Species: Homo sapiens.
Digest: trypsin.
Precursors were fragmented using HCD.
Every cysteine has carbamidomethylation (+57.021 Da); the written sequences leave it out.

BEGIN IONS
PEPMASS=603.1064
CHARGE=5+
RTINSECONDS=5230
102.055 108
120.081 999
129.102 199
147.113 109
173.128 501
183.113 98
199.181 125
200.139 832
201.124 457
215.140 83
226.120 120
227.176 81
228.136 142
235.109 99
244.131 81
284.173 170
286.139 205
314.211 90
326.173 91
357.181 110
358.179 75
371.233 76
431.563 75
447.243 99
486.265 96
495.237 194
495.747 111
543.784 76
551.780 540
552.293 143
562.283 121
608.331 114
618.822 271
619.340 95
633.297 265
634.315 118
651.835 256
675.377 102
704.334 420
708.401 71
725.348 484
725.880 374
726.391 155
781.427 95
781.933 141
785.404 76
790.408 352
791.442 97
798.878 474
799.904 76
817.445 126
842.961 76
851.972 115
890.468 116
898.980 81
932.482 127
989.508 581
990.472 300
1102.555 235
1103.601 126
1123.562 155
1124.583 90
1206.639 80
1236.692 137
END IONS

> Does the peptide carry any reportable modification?
Negative.

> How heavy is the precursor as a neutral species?
The value is 3010.496 Da, the product of (m/z − 1.00728) and 5.

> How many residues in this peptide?
It has 26 residues.

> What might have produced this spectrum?
DKNEDKKIDFSEFLSLLGDIAADYHK (99%)

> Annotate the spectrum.
102.055 (immonium E); 120.081 (immonium F); 129.102 (y1-H2O); 147.113 (y1); 226.120 (b2-H2O); 235.109 (b4-H2O^2); 244.131 (b2); 284.173 (y2); 286.139 (int LGD); 447.243 (y3); 486.265 (b8^2); 495.237 (y9^2); 543.784 (b9^2); 551.780 (y10^2); 608.331 (y11^2); 633.297 (y5); 651.835 (y12^2); 704.334 (y6); 725.348 (b12^2); 798.878 (b13^2); 1102.555 (y10)